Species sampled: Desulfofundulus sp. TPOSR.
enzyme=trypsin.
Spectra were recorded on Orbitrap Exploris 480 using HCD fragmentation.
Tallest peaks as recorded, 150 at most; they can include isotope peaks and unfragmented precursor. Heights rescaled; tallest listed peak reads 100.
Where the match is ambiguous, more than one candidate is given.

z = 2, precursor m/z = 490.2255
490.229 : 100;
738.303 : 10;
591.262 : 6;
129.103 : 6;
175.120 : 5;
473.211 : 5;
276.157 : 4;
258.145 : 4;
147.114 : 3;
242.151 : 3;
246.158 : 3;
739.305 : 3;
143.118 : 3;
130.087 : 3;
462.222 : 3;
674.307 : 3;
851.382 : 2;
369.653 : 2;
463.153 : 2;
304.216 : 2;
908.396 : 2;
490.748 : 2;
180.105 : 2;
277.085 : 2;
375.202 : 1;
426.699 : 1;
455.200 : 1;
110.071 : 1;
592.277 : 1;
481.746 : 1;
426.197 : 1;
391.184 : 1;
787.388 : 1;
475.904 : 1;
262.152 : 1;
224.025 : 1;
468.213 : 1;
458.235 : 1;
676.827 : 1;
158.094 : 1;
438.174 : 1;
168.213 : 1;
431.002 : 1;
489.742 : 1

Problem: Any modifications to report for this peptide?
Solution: Yes; oxidation on M4.

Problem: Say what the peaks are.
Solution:
129.103	y1-18
130.087	y1-17
147.114	y1
242.151	b3
258.145	y2-18
276.157	y2
277.085	int. M[+15.9949]E
369.653	y6^2+
391.184	y3
426.197	y7^2+
426.699	y7^2+ 13C
462.222	y4
463.153	int. M[+15.9949]EAD
490.229	prec^2+
591.262	y5
674.307	y6-64
738.303	y6
739.305	y6 13C
787.388	y7-64
851.382	y7
908.396	y8

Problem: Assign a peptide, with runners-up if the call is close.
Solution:
1. AGIM[+15.9949]EADEK: 99%